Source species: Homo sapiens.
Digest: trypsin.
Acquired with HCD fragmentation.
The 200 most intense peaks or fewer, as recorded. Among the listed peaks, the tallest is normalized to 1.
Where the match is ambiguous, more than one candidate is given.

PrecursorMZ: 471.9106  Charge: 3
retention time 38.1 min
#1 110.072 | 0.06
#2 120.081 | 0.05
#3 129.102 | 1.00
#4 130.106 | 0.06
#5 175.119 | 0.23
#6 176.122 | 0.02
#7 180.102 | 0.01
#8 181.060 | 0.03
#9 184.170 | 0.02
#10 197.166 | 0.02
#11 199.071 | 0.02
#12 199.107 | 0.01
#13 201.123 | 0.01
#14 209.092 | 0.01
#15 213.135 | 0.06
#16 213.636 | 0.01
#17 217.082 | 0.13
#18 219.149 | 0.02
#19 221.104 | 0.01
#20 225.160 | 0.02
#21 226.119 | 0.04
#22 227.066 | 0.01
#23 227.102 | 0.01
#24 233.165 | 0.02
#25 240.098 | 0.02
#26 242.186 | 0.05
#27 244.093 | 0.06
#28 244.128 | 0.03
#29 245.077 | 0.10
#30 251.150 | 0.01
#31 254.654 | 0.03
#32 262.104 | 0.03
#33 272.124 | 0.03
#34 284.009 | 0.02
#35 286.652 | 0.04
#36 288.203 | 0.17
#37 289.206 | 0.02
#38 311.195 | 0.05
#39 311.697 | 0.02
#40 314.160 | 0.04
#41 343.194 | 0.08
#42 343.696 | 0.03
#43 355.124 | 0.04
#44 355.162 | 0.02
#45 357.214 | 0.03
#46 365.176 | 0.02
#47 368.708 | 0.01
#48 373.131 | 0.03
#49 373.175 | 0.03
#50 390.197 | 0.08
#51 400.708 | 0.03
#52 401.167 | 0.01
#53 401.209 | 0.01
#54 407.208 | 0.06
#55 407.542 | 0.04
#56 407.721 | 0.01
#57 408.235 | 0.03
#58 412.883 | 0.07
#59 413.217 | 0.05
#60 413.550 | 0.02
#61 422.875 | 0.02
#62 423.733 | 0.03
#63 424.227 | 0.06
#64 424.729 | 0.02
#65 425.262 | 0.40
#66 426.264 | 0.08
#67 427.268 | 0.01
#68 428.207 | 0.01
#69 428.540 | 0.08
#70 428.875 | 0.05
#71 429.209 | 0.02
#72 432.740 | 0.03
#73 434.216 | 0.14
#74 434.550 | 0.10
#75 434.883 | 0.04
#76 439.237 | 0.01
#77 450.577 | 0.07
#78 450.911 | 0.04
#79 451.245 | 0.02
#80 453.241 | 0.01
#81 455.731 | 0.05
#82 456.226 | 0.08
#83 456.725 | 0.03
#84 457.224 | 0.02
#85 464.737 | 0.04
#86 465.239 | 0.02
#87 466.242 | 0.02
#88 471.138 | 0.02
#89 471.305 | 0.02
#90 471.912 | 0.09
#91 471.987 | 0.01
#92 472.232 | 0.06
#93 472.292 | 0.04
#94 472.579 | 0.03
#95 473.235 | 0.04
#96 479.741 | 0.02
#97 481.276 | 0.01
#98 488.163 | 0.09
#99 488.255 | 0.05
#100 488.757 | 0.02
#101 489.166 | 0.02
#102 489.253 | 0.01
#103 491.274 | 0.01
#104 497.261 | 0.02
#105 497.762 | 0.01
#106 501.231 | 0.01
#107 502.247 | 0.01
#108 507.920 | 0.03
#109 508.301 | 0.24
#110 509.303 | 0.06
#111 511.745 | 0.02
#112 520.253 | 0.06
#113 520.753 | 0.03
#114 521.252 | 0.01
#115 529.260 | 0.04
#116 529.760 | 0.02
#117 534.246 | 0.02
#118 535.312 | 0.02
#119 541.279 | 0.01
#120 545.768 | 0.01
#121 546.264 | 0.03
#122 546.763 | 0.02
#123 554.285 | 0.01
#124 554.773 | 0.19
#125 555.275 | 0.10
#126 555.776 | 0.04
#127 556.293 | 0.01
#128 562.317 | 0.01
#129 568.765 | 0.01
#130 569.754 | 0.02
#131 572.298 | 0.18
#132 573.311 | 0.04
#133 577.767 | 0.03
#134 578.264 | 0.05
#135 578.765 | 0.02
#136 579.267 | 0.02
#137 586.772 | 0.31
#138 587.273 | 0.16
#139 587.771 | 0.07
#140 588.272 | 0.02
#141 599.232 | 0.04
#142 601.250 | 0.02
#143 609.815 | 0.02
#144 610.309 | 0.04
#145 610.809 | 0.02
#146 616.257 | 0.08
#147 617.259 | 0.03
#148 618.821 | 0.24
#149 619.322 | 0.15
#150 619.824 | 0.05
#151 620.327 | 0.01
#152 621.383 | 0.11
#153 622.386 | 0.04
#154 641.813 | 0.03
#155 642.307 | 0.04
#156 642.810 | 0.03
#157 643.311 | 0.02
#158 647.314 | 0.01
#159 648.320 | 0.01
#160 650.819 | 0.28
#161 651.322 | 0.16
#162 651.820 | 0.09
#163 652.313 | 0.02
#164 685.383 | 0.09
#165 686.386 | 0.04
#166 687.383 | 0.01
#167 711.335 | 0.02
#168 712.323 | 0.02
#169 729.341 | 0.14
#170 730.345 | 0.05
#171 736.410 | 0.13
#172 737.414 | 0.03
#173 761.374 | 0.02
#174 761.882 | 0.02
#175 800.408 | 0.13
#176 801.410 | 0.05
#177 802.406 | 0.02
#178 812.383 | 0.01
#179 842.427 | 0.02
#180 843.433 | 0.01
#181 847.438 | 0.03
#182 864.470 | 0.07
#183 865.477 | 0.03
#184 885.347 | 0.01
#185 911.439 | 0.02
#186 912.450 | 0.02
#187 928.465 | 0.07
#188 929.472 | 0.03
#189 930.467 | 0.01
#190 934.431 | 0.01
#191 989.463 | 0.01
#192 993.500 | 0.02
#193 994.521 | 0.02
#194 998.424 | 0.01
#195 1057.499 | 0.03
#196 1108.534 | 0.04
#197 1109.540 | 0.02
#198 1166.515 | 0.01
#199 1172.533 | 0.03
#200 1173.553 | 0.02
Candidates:
#1 IKDEQDLM[+15.9949]HIR | 0.99
Elemental formula: C59H100N18O20S
Calculated mass: 1412.7082 Da
Precursor error: +1.3 ppm
Intensity explained: 66%
Source protein: NUAK family SNF1-like kinase 2 (NUAK2, Q9H093)
Organism: Homo sapiens
Interpreted peaks:
425.262 y3
586.772 y9(2+)
650.819 y10(2+)
508.301 y4-CH4SO
618.821 y10-CH4SO(2+)
175.119 y1
554.773 y9-CH4SO(2+)
572.298 y4
288.203 y2
587.273 y9(2+) 13C
651.322 y10(2+) 13C
619.322 y10-CH4SO(2+) 13C
729.341 b6
434.216 y10(3+)
736.410 y6-CH4SO
217.082 int DE-CO
800.408 y6
621.383 y5-CH4SO
245.077 int DE
555.275 y9-CH4SO(2+) 13C
434.550 y10(3+) 13C
685.383 y5
488.163 int DEQD
651.820 y10(2+) 13C2
471.912 parent(3+)
456.226 y7-NH3(2+)
426.264 y3 13C
343.194 y5(2+)
864.470 y7-CH4SO
928.465 y7
450.577 parent-CH4SO(3+)
587.771 y9(2+) 13C2
520.253 y8-H2O(2+)
213.135 y3(2+)
110.072 H immonium
509.303 y4-CH4SO 13C
244.093 int QD
619.824 y10-CH4SO(2+) 13C2
242.186 b2
801.410 y6 13C
730.345 b6 13C
455.731 y7-H2O(2+)
578.264 y9-NH3(2+)
311.195 y5-CH4SO(2+)
464.737 y7(2+)
642.307 y10-NH3(2+)
1108.534 y9-CH4SO
434.883 y10(3+) 13C2
529.260 y8(2+)
686.386 y5 13C
555.776 y9-CH4SO(2+) 13C2
286.652 y4(2+)
622.386 y5-CH4SO 13C
450.911 parent-CH4SO(3+) 13C
577.767 y9-H2O(2+)
456.725 y7-NH3(2+) 13C
520.753 y8-H2O(2+) 13C
737.414 y6-CH4SO 13C
642.810 y10-NH3(2+) 13C
432.740 y7-CH4SO(2+)
357.214 b3
343.696 y5(2+) 13C
641.813 y10-H2O(2+)
1172.533 y9
400.708 y6(2+)
254.654 y4-CH4SO(2+)
408.235 y3-NH3
244.128 int KD
929.472 y7 13C
865.477 y7-CH4SO 13C
578.765 y9-NH3(2+) 13C
802.406 y6 13C2
451.245 parent-CH4SO(3+) 13C2
289.206 y2 13C
365.176 b6(2+)
911.439 y7-NH3
1109.540 y9-CH4SO 13C
529.760 y8(2+) 13C
643.311 y10-NH3(2+) 13C2
497.261 y8-CH4SO(2+)
842.427 b7
225.160 b2-NH3
912.450 y7-NH3 13C
311.697 y5-CH4SO(2+) 13C
176.122 y1 13C
465.239 y7(2+) 13C
588.272 y9(2+) 13C3
579.267 y9-NH3(2+) 13C2
711.335 b6-H2O
489.166 int DEQD 13C
457.224 y7-NH3(2+) 13C2
227.066 int DE-H2O
501.231 int KDEQ
930.467 y7 13C2
427.268 y3 13C2
251.150 int HI
213.636 y3(2+) 13C
521.252 y8-H2O(2+) 13C2
401.209 y6(2+) 13C
620.327 y10-CH4SO(2+) 13C3
554.285 y4-H2O
368.708 y6-CH4SO(2+)
497.762 y8-CH4SO(2+) 13C
843.433 b7 13C
989.463 b8
687.383 y5 13C2